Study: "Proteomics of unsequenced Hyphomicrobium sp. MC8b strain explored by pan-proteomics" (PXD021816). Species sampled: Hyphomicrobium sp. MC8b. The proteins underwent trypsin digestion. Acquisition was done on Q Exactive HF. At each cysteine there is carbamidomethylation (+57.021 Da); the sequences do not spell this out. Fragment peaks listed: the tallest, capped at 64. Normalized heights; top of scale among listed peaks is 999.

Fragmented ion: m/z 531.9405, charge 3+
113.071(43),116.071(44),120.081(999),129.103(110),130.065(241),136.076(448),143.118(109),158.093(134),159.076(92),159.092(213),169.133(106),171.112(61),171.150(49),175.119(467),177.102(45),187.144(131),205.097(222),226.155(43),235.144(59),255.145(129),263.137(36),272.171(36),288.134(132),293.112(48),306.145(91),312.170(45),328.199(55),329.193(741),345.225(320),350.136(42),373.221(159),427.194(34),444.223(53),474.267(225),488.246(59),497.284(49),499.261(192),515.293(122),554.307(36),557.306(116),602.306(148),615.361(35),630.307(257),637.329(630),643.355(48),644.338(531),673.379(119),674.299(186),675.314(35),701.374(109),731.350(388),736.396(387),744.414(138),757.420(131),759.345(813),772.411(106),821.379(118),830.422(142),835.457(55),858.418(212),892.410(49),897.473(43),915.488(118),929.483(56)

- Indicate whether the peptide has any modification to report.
  No, there is none to report.

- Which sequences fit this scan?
  ARDVGMEVVYEGIR
Assignment confidence: 99%

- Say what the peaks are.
  136.076 Y immonium
158.093 y1-NH3
175.119 y1
328.199 y3-NH3
345.225 y3
350.136 int(YEG)
474.267 y4
499.261 b5
602.306 a6
630.307 b6
637.329 y5
675.314 y12-NH3^2+
731.350 a7
736.396 y6
759.345 b7
830.422 a8
835.457 y7
858.418 b8

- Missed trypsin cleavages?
  1 skipped, after R2.

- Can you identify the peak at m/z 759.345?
  The peak at m/z 759.345 comes from b7, that is, the first 7 residues (ARDVGME), charge 1+.

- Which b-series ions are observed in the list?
  b5, b6, b7 and b8.